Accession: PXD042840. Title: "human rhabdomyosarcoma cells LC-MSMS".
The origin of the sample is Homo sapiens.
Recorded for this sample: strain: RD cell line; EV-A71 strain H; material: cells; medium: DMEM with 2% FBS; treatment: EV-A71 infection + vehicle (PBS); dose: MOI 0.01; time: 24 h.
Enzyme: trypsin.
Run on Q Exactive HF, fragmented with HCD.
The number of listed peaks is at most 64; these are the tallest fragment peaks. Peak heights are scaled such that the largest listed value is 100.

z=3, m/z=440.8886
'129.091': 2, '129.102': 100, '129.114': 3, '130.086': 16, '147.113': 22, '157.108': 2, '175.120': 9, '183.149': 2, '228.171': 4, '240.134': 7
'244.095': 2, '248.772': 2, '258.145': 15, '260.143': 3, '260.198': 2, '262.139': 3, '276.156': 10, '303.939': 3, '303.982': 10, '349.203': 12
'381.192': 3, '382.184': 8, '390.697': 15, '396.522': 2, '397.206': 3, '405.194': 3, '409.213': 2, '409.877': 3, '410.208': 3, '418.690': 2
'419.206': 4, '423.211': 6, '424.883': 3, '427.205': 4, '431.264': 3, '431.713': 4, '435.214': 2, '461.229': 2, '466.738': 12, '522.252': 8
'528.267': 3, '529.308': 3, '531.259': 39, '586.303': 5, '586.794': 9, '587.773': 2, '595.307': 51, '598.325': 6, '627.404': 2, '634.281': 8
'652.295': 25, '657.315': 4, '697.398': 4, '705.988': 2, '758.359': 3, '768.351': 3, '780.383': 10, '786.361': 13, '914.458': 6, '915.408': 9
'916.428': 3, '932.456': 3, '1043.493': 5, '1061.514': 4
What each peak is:
147.113: y1 +K
276.156: y2 +E
405.194: y3 +E
466.738: y7++
1061.514: y8 +E
531.259: y8++
595.307: y9++ +K
397.206: y9+++
260.143: b2 +MK
587.773: b9++
129.102: y1-H2O
130.086: y1-NH3
258.145: y2-H2O
914.458: y7-H2O
1043.493: y8-H2O
522.252: y8-H2O++
586.303: y9-H2O++
586.794: y9-NH3++
435.214: precursor-NH3+++
129.114: imm(R)
Putative peptide: MKELREEEEK (very high)
Mods: none | Formula: C54H93N15O21S | Precursor mass error: +3.7 ppm | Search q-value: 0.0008 | Protein: Zinc finger matrin-type protein 2 (ZMAT2, Q96NC0) | Residues: 146-155 | Organism: Homo sapiens | Observed mass: 1319.644 Da